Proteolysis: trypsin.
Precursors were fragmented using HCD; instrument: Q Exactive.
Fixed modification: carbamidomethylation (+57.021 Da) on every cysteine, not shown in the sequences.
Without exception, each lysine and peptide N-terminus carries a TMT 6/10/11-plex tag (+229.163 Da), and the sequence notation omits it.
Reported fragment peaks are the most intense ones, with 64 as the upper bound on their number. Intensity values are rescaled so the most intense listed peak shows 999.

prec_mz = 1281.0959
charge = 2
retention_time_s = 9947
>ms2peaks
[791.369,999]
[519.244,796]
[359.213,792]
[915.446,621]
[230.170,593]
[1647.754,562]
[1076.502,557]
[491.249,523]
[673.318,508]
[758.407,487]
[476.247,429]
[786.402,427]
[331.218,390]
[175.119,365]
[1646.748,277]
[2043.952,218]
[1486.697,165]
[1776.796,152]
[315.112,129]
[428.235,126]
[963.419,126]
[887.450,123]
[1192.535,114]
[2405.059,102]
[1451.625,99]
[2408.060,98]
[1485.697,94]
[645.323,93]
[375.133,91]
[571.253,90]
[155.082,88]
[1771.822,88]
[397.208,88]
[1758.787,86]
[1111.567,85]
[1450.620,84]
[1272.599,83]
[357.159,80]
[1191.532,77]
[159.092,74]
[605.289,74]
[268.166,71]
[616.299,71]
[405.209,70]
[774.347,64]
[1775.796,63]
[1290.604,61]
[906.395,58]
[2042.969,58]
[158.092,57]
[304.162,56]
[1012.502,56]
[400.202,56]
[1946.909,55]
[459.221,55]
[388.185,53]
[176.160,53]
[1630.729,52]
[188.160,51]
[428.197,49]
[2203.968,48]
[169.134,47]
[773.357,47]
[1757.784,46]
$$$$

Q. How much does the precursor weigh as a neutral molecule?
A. 2560.177 Da, obtained as 2 × (m/z − 1.00728).

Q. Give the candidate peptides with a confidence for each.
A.
- ECPGIEPVCVDLGDWEATER (secure)

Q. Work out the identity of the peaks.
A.
  155.082 int(PG)
  158.092 y1-NH3
  159.092 Imm-W
  175.119 y1
  230.170 intact tag
  268.166 int(PGI)
  304.162 y2
  315.112 int(CPG)
  331.218 a1
  357.159 int(PVC)
  359.213 b1
  375.133 int(CVD)
  388.185 y3-NH3
  397.208 int(PGIE)
  405.209 y3
  428.197 int(CPGI)
  459.221 y4-NH3
  476.247 y4
  491.249 a2
  519.244 b2
  571.253 int(PVCVD)
  605.289 y5
  616.299 b3
  645.323 a4
  673.318 b4
  758.407 a5
  773.357 y6-H2O
  774.347 y6-NH3
  786.402 b5
  791.369 y6
  887.450 a6
  906.395 y7
  915.446 b6
  963.419 y8
  1012.502 b7
  1076.502 y9
  1111.567 b8
  1191.532 y10
  1290.604 y11
  1450.620 y12
  1451.625 y12 13C
  1485.697 b11
  1486.697 b11 13C
  1646.748 y14
  1757.784 y15-H2O
  1758.787 y15-H2O 13C
  1775.796 y15
  2042.969 y18

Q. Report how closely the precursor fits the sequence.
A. Using the theoretical m/z of 1281.0961, one obtains an error of -0.2 ppm.